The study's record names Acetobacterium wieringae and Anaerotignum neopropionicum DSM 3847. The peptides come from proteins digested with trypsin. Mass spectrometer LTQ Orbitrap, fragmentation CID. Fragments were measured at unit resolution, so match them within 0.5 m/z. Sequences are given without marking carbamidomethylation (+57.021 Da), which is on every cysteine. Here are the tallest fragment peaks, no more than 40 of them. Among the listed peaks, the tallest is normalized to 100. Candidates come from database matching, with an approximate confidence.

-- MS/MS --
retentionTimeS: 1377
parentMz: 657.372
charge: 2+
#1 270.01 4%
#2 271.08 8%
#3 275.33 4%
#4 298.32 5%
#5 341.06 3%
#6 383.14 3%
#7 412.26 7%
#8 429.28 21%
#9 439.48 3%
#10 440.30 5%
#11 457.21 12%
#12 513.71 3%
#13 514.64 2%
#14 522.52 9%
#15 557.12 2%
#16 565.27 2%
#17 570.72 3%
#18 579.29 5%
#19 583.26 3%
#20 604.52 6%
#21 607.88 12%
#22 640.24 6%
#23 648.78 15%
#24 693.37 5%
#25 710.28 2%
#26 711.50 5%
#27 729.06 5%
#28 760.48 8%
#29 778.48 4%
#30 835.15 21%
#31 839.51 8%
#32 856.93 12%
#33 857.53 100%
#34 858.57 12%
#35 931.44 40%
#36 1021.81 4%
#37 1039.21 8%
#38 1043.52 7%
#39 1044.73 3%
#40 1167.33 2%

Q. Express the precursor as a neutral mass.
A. Applying (m/z − 1.00728) × 2 yields 1312.729 Da.

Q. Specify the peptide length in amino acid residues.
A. 12 residues.

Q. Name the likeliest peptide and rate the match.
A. VGNWPGVTVEKK, good

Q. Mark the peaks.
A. b3 = 271.08, y2 = 275.33, a4 or y8^2+ = 429.28, b4-NH3 = 440.30, b4 = 457.21, y9^2+ = 522.52, y10^2+ = 579.29, a6 = 583.26, y5 = 604.52, y11^2+ = 607.88, b7-NH3 = 693.37, b7 = 710.28, y7 = 760.48, y8-H2O = 839.51, y8 = 857.53, y8 M+1 = 858.57, y9 = 1043.52